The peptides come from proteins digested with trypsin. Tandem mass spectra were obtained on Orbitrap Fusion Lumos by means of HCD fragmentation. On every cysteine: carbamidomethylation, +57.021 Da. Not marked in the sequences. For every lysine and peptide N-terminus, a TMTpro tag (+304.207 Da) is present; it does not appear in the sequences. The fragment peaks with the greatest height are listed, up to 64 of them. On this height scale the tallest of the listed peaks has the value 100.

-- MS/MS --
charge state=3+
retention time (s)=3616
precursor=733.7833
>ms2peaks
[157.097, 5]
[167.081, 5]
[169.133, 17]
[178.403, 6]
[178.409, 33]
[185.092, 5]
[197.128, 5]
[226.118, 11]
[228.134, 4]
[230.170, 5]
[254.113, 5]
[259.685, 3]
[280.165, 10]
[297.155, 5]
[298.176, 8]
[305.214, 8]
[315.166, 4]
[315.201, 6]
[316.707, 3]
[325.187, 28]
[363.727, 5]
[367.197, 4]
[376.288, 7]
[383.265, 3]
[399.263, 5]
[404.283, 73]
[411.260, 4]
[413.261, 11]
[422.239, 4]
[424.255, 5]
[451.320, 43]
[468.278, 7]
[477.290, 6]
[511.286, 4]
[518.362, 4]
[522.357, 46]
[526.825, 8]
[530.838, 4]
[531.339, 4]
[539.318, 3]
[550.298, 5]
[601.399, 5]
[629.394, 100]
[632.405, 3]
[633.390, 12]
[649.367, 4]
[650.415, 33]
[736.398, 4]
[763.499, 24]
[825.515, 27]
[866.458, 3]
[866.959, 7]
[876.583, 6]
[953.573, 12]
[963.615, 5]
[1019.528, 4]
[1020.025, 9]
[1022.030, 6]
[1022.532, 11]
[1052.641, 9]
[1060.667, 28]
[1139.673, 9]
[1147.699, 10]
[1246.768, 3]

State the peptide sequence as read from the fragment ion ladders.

The precursor has m/z 733.7833 and charge 3+, which gives a neutral mass of 2198.328 Da.

y ions, from the C-terminus, starting at water plus a proton (19.018):
y1 451.320: +432.302 = K(+304.21)
y2 522.357: +71.037 = A
y3 650.415: +128.058 = Q
y4 763.499: +113.084 = L/I
y5 876.583: +113.084 = L/I
y6 963.615: +87.032 = S
y7 1060.667: +97.052 = P
y8 1147.699: +87.032 = S
y9 1246.768: +99.069 = V
Last y ion to MH+: 952.57 = an unassigned stretch

b ions read from the N-terminal end; the starting point is a proton (1.007):
b1 404.283: +403.276 = V with the terminal +304.21
b3 629.394: +225.111 = perhaps P + Q (order unknown)
b5 825.515: +196.121 = perhaps P + V (order unknown)
b6 953.573: +128.058 = Q
b7 1052.641: +99.068 = V
b8 1139.673: +87.032 = S

That gives V[gap 225.111][gap 196.121]QVSPSLLQAK; these steps do not settle the rest. Any L could be I.

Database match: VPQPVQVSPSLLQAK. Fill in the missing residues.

- PQ: calculated 225.111, observed 225.111
- PV: calculated 196.121, observed 196.121
Peptide mass: 2198.328 Da (calculated).

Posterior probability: 0.99
Peak annotations: 157.097 internal-SP-CO, 167.081 internal-SP-H2O, 169.133 internal-PV-CO, 185.092 internal-SP, 197.128 internal-PV, 226.118 internal-PQ, 228.134 internal-VQ, 280.165 internal-PSL-H2O, 297.155 internal-QVS-H2O, 298.176 internal-PSL, 305.214 cleaved tag, 315.166 internal-QVS, 325.187 internal-QPV, 376.288 a1, 404.283 b1, 411.260 internal-PSLL, 422.239 internal-PQPV, 424.255 internal-PVQV, 451.320 y1, 511.286 internal-PVQVS, 522.357 y2, 530.838 y7^2+, 531.339 y7^2+ 13C, 539.318 internal-PSLLQ, 550.298 internal-PQPVQ, 601.399 a3, 629.394 b3, 632.405 y3-H2O, 633.390 y3-NH3, 649.367 internal-PQPVQV, 650.415 y3, 763.499 y4, 825.515 b5, 876.583 y5, 953.573 b6, 963.615 y6, 1052.641 b7, 1060.667 y7, 1139.673 b8, 1147.699 y8, 1246.768 y9